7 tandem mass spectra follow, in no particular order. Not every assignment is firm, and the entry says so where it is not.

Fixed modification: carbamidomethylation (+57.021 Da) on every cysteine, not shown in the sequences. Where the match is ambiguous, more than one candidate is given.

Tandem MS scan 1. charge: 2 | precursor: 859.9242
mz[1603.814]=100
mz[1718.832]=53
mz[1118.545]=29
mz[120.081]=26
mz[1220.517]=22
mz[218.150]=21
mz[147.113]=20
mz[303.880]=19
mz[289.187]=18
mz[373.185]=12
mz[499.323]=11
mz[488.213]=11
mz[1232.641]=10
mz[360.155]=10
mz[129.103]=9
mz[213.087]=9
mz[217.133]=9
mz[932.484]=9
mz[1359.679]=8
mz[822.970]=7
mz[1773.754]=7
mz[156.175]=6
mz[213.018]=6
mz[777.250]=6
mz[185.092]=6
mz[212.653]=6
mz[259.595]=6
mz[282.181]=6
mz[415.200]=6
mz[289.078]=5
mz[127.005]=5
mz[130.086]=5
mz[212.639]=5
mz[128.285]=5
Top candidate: DPFQLGETYFPIAAK, carrying a sodium ion in place of a proton (+21.982 Da) at an undetermined site
Posterior probability: 90%
Protein's organism: Nitrososphaera viennensis
Assigned peaks: 120.081 is imm F, 129.103 is y1-18, 130.086 is y1-17, 147.113 is y1, 185.092 is a2, 213.087 is b2, 218.150 is y2, 282.181 is int PIA, 289.187 is y3, 360.155 is b3, 373.185 is int PFQ, 488.213 is b4, 499.323 is y5, 1118.545 is y10, 1220.517 is b10, 1359.679 is y12, 1603.814 is y14, 1718.832 is precursor

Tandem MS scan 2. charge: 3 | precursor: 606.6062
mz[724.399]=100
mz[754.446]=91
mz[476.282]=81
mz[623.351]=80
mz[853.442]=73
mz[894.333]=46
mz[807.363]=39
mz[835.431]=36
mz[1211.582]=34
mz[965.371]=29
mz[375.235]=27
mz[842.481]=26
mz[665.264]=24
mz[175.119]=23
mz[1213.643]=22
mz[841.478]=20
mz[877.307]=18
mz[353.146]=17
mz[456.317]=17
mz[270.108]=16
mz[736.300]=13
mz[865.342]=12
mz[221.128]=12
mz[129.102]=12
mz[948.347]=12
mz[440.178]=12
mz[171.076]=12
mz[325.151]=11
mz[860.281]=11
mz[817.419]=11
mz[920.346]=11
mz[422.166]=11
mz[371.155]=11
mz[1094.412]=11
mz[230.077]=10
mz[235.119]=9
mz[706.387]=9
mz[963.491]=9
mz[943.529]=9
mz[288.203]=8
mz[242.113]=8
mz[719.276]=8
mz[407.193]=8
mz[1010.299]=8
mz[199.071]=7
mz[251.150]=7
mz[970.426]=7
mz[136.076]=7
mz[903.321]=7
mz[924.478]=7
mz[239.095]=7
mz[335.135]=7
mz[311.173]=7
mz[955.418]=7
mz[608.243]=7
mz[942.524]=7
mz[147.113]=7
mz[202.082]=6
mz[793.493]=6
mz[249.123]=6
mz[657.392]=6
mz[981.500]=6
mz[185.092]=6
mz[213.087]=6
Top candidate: NDPHGDSNGAETFTSIR
Posterior probability: 99%
Formula: C74H112N24O30
Monoisotopic mass: 1816.7976 Da
Protein's organism: Nitrososphaera viennensis
Assigned peaks: 175.119 is y1, 185.092 is int DP-28, 202.082 is a2, 213.087 is int DP, 221.128 is int TF-28, 230.077 is b2, 235.119 is int PH, 249.123 is int TF, 288.203 is y2, 375.235 is y3, 476.282 is y4, 608.243 is int PHGDSN, 623.351 is y5, 706.387 is y6-18, 724.399 is y6, 835.431 is y7-18, 853.442 is y7, 877.307 is b9-17, 894.333 is b9, 924.478 is y8, 948.347 is b10-17, 963.491 is y9-18, 965.371 is b10, 981.500 is y9, 1094.412 is b11

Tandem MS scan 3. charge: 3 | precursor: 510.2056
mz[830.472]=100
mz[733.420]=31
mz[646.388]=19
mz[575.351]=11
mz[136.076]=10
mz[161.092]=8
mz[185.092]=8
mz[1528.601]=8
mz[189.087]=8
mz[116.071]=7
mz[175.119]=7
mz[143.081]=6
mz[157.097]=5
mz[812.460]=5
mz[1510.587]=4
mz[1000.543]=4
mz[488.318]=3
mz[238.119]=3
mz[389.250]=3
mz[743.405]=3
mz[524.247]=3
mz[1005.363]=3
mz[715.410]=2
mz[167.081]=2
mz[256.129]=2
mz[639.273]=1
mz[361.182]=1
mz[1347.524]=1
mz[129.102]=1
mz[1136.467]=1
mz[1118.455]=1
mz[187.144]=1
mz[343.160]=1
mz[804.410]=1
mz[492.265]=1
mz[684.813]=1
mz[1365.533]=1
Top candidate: YNDKYPADYADR plus a calcium ion in place of two protons (+37.947 Da), site not determined
Posterior probability: 40%
Assigned peaks: 136.076 is imm Y, 175.119 is y1, 361.182 is y3, 524.247 is y4, 639.273 is y5, 1005.363 is b8, 1347.524 is y11-18, 1365.533 is y11, 1528.601 is precursor

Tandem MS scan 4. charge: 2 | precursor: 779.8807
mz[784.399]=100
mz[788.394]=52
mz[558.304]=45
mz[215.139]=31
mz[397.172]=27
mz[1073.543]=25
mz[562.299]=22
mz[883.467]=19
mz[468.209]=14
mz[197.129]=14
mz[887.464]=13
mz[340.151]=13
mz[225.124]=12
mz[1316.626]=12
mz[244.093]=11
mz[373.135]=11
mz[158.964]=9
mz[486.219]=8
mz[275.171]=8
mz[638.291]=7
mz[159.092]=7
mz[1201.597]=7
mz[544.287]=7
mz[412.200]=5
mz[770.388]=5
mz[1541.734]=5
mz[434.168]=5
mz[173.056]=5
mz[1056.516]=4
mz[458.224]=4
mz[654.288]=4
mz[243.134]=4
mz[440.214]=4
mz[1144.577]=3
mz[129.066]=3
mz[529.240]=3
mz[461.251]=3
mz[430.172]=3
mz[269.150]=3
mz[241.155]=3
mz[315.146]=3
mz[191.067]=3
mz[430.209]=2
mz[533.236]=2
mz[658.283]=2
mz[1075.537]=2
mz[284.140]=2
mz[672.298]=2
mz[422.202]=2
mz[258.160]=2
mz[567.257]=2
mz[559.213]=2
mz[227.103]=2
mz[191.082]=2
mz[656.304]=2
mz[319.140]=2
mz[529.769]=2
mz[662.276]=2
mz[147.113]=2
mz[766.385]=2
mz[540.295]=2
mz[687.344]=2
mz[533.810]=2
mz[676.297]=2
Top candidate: EIDGAW(+3.99)VPEPWGAK
Posterior probability: 85%
Formula: C72H103N17O22
Monoisotopic mass: 1557.7464 Da
Protein's organism: Nitrososphaera viennensis
Assigned peaks: 129.066 is int GA, 147.113 is y1, 159.092 is imm W, 173.056 is int DG, 197.129 is int VP, 215.139 is a2, 225.124 is b2-18, 227.103 is int PE, 243.134 is b2, 244.093 is int DGA, 275.171 is y3, 284.140 is int PW, 315.146 is int WGA, 319.140 is int GAW(+3.99), 340.151 is b3-18, 397.172 is b4-18, 412.200 is int PWGA, 434.168 is int DGAW(+3.99), 458.224 is a5, 461.251 is y4, 468.209 is b5-18, 486.219 is b5, 558.304 is y5, 567.257 is int PEPWG, 638.291 is int PEPWGA, 658.283 is b6-18, 676.297 is b6, 687.344 is y6, 766.385 is y7-18, 784.399 is y7, 883.467 is y8, 1056.516 is y9-17, 1073.543 is y9, 1144.577 is y10, 1201.597 is y11, 1316.626 is y12

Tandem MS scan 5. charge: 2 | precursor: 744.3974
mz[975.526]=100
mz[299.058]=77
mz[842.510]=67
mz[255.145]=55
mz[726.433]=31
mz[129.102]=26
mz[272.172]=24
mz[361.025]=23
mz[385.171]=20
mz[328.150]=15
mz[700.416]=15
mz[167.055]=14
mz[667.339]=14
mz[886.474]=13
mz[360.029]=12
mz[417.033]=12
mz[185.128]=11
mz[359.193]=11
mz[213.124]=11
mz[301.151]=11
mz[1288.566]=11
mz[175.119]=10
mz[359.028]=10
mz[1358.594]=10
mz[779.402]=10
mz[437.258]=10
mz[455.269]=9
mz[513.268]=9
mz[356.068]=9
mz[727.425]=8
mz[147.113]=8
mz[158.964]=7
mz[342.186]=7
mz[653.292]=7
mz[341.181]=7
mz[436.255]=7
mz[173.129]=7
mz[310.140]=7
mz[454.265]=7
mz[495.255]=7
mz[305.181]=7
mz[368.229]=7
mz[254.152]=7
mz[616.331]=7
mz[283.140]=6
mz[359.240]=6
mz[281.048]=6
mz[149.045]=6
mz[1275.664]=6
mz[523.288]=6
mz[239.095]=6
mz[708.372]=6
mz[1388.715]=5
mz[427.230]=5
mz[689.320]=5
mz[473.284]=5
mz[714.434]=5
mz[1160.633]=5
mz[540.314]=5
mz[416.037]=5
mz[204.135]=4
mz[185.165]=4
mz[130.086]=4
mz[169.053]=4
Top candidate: (+26.02)-VSDGKPVANAFASAK
Posterior probability: 80%
Assigned peaks: 129.102 is y1-18, 130.086 is y1-17, 147.113 is y1, 185.128 is a2, 213.124 is b2, 301.151 is int DGK, 305.181 is y3, 310.140 is b3-18, 328.150 is b3, 359.193 is y4-17, 385.171 is b4, 495.255 is b5-18, 513.268 is b5, 523.288 is y5, 708.372 is y7, 779.402 is y8, 975.526 is y10, 1160.633 is y12, 1275.664 is y13

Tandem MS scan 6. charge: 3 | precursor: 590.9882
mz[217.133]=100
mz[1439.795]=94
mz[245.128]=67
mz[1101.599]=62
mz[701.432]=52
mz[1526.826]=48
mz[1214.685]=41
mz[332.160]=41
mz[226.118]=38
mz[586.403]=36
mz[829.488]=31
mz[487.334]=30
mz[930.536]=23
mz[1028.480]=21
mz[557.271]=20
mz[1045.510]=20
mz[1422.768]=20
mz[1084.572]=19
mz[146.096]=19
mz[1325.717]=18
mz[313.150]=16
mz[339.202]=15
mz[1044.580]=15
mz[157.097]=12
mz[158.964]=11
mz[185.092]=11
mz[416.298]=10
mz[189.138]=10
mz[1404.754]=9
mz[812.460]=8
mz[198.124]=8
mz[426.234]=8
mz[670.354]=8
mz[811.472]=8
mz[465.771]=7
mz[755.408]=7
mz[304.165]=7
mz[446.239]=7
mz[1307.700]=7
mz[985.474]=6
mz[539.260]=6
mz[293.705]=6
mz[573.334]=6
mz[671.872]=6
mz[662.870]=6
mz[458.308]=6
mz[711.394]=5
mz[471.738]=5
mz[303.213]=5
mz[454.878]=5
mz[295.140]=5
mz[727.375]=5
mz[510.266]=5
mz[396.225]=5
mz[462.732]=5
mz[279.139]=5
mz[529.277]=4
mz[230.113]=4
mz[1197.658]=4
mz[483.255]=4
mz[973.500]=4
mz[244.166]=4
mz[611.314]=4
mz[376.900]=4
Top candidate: (+26.02)-FASPQLGNTQDVALRK
Posterior probability: 90%
Monoisotopic mass: 1769.9424 Da
Protein's organism: Nitrososphaera viennensis
Assigned peaks: 146.096 is a1, 157.097 is int SP-28, 185.092 is int SP, 198.124 is int PQ-28, 217.133 is a2, 226.118 is int PQ, 230.113 is int TQ, 245.128 is b2, 293.705 is y5(2+), 295.140 is int SPQ-18, 303.213 is y2, 304.165 is a3, 313.150 is int SPQ, 332.160 is b3, 339.202 is int PQL, 396.225 is int PQLG, 416.298 is y3, 426.234 is int SPQL, 465.771 is y8(2+), 487.334 is y4, 510.266 is int PQLGN, 529.277 is a5, 539.260 is b5-18, 557.271 is b5, 586.403 is y5, 611.314 is int PQLGNT, 662.870 is y12-18(2+), 670.354 is b6, 671.872 is y12(2+), 701.432 is y6, 711.394 is y13-18(2+), 727.375 is b7, 755.408 is y14-17(2+), 811.472 is y7-18, 812.460 is y7-17, 829.488 is y7, 930.536 is y8, 1044.580 is y9, 1084.572 is y10-17, 1101.599 is y10, 1197.658 is y11-17, 1214.685 is y11, 1325.717 is y12-17, 1422.768 is y13-17, 1439.795 is y13, 1526.826 is y14

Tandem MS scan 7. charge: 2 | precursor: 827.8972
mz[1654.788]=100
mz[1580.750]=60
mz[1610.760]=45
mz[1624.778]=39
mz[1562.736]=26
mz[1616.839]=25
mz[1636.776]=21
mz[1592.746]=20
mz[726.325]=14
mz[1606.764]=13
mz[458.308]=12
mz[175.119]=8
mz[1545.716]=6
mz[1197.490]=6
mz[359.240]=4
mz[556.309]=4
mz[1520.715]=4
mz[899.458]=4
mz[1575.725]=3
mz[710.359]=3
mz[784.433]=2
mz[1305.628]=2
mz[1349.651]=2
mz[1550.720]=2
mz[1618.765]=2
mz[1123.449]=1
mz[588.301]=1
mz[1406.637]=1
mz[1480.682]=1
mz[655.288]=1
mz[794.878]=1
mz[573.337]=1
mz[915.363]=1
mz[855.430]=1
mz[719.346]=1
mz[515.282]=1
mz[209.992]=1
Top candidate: FASPQLGNTQDVALR, carrying a calcium ion in place of two protons (+37.947 Da) at an undetermined site
Posterior probability: 40%
Assigned peaks: 175.119 is y1, 359.240 is y3, 458.308 is y4, 1197.490 is b11, 1349.651 is y12, 1480.682 is b14, 1654.788 is precursor

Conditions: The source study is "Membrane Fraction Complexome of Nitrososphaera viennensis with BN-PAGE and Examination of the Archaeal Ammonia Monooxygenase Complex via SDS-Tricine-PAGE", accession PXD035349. The sample is from Nitrososphaera viennensis EN76. Enzyme used for proteolysis: trypsin. Tandem mass spectra were obtained on Q Exactive HF. Note that fragments of known charge are reported as if singly charged.